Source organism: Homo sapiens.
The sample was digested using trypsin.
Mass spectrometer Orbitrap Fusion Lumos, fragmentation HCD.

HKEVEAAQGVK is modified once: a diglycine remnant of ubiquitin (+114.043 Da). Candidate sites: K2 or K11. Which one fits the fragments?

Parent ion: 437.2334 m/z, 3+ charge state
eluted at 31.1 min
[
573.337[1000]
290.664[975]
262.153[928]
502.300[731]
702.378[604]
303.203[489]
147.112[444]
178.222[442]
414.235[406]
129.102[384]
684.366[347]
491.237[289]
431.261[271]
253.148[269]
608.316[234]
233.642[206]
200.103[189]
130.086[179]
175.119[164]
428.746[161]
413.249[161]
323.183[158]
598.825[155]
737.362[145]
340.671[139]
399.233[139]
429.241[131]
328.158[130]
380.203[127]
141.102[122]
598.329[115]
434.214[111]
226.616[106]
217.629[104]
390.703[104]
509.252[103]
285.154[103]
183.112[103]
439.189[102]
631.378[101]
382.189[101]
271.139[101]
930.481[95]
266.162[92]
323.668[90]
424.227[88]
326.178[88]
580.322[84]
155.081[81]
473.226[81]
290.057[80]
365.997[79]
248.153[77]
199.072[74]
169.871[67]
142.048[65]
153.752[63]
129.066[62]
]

The site is K2, and the peptide is written HK(+114.04)EVEAAQGVK. Ion(s) y5 at 502.300, y6 at 573.337 and y7 at 702.378: match for K2, no match for K11.

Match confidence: near certain
Assignments:
* 147.112 = y1 +K
* 303.203 = y3 +GV
* 431.261 = y4 +Q
* 502.300 = y5 +A
* 573.337 = y6 +A
* 702.378 = y7 +E
* 930.481 = y9 +EV
* 380.203 = b2 +HK(+114.04)
* 509.252 = b3 +E
* 608.316 = b4 +V
* 737.362 = b5 +E
* 129.102 = y1-H2O
* 130.086 = y1-NH3
* 413.249 = y4-H2O
* 414.235 = y4-NH3
* 684.366 = y7-H2O
* 491.237 = b3-H2O
* 580.322 = a4
* 200.103 = int. AQ
* 271.139 = int. AAQ
* 285.154 = int. QGV